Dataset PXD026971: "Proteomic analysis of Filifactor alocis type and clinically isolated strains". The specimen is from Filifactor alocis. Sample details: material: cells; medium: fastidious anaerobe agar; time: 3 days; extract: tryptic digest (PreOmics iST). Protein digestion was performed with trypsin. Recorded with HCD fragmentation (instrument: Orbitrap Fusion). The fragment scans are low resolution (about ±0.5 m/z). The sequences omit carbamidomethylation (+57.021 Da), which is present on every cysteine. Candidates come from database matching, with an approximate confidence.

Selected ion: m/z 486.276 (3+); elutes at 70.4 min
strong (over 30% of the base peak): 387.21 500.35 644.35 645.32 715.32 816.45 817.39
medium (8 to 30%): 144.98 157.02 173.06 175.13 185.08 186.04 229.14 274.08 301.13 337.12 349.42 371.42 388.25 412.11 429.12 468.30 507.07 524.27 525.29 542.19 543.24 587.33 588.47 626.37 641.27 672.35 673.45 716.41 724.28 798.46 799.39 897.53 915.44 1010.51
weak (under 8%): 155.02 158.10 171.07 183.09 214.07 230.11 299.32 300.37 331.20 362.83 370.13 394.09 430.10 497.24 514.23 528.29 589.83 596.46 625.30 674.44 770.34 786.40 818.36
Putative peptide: AGDGQLVTAGSILVR 99%
PTMs: none
Explained intensity: 67%
Cleavages seen: 11 of 14
Measured neutral mass: 1455.806 Da
Residues whose order the peaks leave open: A1-G4
Peak assignments:
ion	m/z
y1-H2O	157.02
y1	175.13
y2	274.08
b4	301.13
b8-H2O²⁺	362.83
y3-NH3	370.13
y3	387.21
y3+i	388.25
b5-NH3	412.11
b5	429.12
y4	500.35
a6	514.23
b6-H2O	524.27
b6	542.19
y5	587.33
y5+i	588.47
y6-H2O	626.37
b7	641.27
y6	644.35
y6+i	645.32
y7	715.32
y7+i	716.41
b8-H2O	724.28
y8-H2O	798.46
y8-H2O+i	799.39
y8	816.45
y8+i	817.39
y9-H2O	897.53
y9	915.44